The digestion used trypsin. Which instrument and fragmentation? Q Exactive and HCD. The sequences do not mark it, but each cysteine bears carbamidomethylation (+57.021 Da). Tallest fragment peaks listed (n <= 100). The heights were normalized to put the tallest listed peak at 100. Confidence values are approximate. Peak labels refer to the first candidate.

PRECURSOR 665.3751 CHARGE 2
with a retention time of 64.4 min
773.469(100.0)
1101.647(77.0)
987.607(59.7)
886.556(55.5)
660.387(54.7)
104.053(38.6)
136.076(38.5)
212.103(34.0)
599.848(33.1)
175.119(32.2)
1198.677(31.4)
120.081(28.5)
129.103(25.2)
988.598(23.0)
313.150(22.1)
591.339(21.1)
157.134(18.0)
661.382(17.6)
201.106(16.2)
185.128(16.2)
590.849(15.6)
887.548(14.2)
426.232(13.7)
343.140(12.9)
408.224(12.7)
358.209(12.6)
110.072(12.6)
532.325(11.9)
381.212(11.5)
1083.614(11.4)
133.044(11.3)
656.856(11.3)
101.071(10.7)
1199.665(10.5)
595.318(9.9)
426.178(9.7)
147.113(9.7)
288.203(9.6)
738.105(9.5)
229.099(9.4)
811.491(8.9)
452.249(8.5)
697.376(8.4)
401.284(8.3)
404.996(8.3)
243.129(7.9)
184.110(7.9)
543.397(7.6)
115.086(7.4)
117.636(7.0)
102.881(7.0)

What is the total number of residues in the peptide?
It contains 11 residues.

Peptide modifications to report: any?
No.

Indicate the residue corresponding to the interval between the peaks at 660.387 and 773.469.
Gap 113.082: leucine or isoleucine (L/I), residue mass 113.084.

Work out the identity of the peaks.
175.119: y1; 288.203: y2; 401.284: y3; 532.325: y4; 660.387: y5; 773.469: y6; 886.556: y7; 987.607: y8; 1101.647: y9; 1198.677: y10; 599.848: y10²⁺; 229.099: b2; 343.140: b3; 1083.614: y9-H2O; 590.849: y10-H2O²⁺; 591.339: y10-NH3²⁺; 426.178: b4-H2O; 201.106: a2; 656.856: precursor-NH3²⁺; 212.103: PN internal; 313.150: PNT internal; 426.232: PNTL internal; 101.071: Imm-Q; 104.053: Imm-M

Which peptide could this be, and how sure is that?
MPNTLIQMLLR (high)

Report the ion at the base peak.
The ion observed at m/z 773.469 is y6. It represents the last 6 residues (IQMLLR), charge 1+.

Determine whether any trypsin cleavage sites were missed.
Missed sites: 0.

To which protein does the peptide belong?
Pyruvate carboxylase (pyc, B0MJ44, Anaerostipes caccae), residues 602 to 612.